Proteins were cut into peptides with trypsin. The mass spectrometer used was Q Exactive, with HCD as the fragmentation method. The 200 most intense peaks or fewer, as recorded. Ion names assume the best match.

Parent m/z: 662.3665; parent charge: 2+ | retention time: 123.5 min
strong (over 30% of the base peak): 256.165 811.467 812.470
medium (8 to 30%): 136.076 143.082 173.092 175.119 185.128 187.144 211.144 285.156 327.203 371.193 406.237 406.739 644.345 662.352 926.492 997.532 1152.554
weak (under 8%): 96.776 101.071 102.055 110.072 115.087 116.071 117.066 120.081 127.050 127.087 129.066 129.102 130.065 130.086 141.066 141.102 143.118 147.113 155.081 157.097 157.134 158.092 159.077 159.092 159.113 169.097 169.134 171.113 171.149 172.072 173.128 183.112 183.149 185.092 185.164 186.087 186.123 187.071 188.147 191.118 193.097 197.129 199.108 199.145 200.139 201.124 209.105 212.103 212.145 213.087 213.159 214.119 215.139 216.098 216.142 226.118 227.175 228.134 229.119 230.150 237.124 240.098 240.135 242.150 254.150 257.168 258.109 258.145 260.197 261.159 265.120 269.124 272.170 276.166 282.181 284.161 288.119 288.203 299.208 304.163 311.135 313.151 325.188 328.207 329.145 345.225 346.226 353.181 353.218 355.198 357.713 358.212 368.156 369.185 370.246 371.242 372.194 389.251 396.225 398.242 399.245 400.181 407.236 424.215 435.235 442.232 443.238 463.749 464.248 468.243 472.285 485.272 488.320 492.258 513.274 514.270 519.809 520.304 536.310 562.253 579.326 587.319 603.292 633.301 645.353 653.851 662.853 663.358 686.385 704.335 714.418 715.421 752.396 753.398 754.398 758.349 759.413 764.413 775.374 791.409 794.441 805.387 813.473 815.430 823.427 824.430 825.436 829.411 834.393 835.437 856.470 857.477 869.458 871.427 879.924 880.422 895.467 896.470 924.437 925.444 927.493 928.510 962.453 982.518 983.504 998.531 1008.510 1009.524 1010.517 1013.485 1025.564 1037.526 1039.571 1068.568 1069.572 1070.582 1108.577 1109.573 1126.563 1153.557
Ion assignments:
| m/z | ion |
|---|---|
| 175.119 | y(1) +R |
| 276.166 | y(2) +T |
| 389.251 | y(3) +L |
| 488.320 | y(4) +V |
| 714.418 | y(6) +PE |
| 357.713 | y(6)++ |
| 811.467 | y(7) +P |
| 406.237 | y(7)++ |
| 926.492 | y(8) +D |
| 463.749 | y(8)++ |
| 997.532 | y(9) +A |
| 1068.568 | y(10) +A |
| 143.082 | b(2) +AA |
| 256.165 | b(3) +L |
| 327.203 | b(4) +A |
| 398.242 | b(5) +A |
| 158.092 | y(1)-NH3 |
| 371.242 | y(3)-H2O |
| 794.441 | y(7)-NH3 |
| 115.087 | a(2) |
| 299.208 | a(4) |
| 370.246 | a(5) |
| 653.851 | precursor-NH3++ |
| 157.134 | internal AL-CO |
| 159.077 | internal AD-CO |
| 185.092 | internal DP-CO |
| 185.128 | internal AL |
| 185.164 | internal VL-CO |
| 187.071 | internal AD |
| 187.144 | internal LT-CO |
| 197.129 | internal LT-H2O |
| 201.124 | internal EV-CO |
| 213.087 | internal DP |
| 213.159 | internal VL |
| 215.139 | internal LT |
| 229.119 | internal EV |
| 258.109 | internal AAD |
| 371.193 | internal LAAD |
| 536.310 | internal PPEVL |
| 102.055 | immonium E |
| 188.147 | internal LT-CO isotope |
| 216.142 | internal LT isotope |
| 257.168 | b(3) isotope |
| 328.207 | b(4) isotope |
| 358.212 | y(6)++ isotope |
| 372.194 | internal LAAD isotope |
| 399.245 | b(5) isotope |
| 406.739 | y(7)++ isotope |
| 464.248 | y(8)++ isotope |
| 715.421 | y(6) isotope |
| 812.470 | y(7) isotope |
| 813.473 | y(7) 2nd isotope |
| 927.493 | y(8) isotope |
| 998.531 | y(9) isotope |
| 1069.572 | y(10) isotope |
| 1070.582 | y(10) 2nd isotope |
What it could be: {"AALAADPPEVLTR": "99%"}
Mods: none; Formula: C58H98N16O19; Calculated mass: 1322.7194 Da; Share of listed intensity explained: 55%; Backbone bonds with an ion: 10 of 12; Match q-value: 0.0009; Precursor neutral mass: 1322.718 Da